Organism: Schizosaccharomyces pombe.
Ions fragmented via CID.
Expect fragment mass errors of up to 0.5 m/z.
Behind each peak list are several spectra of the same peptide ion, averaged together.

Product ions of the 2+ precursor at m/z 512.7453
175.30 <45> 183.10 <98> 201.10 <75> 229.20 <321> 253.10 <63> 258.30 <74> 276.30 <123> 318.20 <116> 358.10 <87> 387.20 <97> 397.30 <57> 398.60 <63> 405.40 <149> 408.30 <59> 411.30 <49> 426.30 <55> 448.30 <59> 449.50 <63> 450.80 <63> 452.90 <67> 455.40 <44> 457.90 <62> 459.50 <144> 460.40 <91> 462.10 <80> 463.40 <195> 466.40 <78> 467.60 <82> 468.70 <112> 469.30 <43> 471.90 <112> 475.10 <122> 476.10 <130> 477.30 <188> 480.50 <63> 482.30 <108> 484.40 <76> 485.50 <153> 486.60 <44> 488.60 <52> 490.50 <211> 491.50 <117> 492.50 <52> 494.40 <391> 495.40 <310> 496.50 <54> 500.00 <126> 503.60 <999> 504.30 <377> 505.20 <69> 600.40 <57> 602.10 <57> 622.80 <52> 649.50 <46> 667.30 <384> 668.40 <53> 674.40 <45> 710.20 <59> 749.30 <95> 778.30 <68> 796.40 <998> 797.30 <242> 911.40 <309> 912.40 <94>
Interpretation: IDEYVEEK
Estimated confidence: 99%
Close rivals: -
Modified residues: none
Theoretical neutral mass: 1023.4761 Da
Explained intensity: 51%
Peak identities:
175.30 <45> [?] 183.10 <98> [?] 201.10 <75> [a2] 229.20 <321> [b2] 253.10 <63> [?] 258.30 <74> [y2-H2O] 276.30 <123> [y2] 318.20 <116> [?] 358.10 <87> [b3] 387.20 <97> [y3-H2O] 397.30 <57> [?] 398.60 <63> [?] 405.40 <149> [y3] 408.30 <59> [?] 411.30 <49> [?] 426.30 <55> [?] 448.30 <59> [?] 449.50 <63> [?] 450.80 <63> [?] 452.90 <67> [?] 455.40 <44> [?] 457.90 <62> [?] 459.50 <144> [?] 460.40 <91> [?] 462.10 <80> [?] 463.40 <195> [?] 466.40 <78> [?] 467.60 <82> [?] 468.70 <112> [?] 469.30 <43> [?] 471.90 <112> [?] 475.10 <122> [?] 476.10 <130> [?] 477.30 <188> [?] 480.50 <63> [?] 482.30 <108> [?] 484.40 <76> [?] 485.50 <153> [?] 486.60 <44> [?] 488.60 <52> [?] 490.50 <211> [?] 491.50 <117> [?] 492.50 <52> [?] 494.40 <391> [?] 495.40 <310> [?] 496.50 <54> [?] 500.00 <126> [?] 503.60 <999> [p-H2O++] 504.30 <377> [y4] 505.20 <69> [y4 13C] 600.40 <57> [?] 602.10 <57> [?] 622.80 <52> [?] 649.50 <46> [?] 667.30 <384> [y5] 668.40 <53> [y5 13C] 674.40 <45> [?] 710.20 <59> [?] 749.30 <95> [b6] 778.30 <68> [y6-H2O] 796.40 <998> [y6] 797.30 <242> [y6 13C] 911.40 <309> [y7] 912.40 <94> [y7 13C]